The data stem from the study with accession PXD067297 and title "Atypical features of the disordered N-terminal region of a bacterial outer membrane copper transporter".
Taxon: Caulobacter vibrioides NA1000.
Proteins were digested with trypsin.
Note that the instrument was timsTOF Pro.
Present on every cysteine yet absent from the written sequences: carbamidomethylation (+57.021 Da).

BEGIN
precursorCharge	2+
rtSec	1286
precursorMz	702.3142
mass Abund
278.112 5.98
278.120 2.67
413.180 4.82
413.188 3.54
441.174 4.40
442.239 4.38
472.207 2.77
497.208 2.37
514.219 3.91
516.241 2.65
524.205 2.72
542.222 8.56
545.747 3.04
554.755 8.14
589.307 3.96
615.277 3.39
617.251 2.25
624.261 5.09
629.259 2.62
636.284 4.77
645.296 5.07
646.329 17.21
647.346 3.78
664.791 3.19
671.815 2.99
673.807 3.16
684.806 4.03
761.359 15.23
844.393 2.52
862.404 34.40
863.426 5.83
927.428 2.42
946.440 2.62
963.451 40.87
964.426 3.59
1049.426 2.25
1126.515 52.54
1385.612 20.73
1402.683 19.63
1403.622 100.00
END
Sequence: GGYYTTDGFSAHK
Assignment confidence: 99%
Modifications: none | Formula: C63H86N16O21 | Theoretical neutral mass: 1402.6153 Da | Precursor error: -1.1 ppm | Share of listed intensity explained: 77% | Bond coverage: 11 of 12 | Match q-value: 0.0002 | Protein: Vitamin B12 receptor (CCNA_01826, A0A0H3C7I0) | Protein positions: 208-220 | Taxon: Caulobacter vibrioides | Termini: one end was not made by the enzyme | Residues the ladder does not order: A11-H12
Peak assignments: b3 (278.112); a4 (413.180); b4 (441.174); y4 (442.239); b5-H2O (524.205); b5 (542.222); y10-H2O(2+) (554.755); y5 (589.307); b12(2+) (629.259); y11-H2O(2+) (636.284); y11(2+) (645.296); y6 (646.329); y12-H2O(2+) (664.791); y12(2+) (673.807); y7 (761.359); y8-H2O (844.393); y8 (862.404); y9 (963.451); b10 (1049.426); y10 (1126.515); precursor (1403.622)